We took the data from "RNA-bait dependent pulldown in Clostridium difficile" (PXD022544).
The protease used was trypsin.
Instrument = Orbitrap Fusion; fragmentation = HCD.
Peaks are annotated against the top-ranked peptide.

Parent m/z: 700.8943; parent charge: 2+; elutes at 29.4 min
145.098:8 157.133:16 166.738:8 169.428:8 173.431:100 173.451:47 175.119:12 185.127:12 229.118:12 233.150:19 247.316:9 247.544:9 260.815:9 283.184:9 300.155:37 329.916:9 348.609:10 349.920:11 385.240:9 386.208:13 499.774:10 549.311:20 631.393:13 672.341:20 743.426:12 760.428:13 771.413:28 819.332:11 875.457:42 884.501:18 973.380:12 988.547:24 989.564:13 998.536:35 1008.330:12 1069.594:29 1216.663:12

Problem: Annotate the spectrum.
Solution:
| m/z | ion |
|---|---|
| 157.133 | a2 |
| 175.119 | y1 |
| 185.127 | b2 |
| 300.155 | b3 |
| 631.393 | y6 |
| 760.428 | y7 |
| 875.457 | y8 |
| 988.547 | y9 |
| 1216.663 | y11 |

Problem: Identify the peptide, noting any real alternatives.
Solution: AIDLIDEAASKVR - 0.99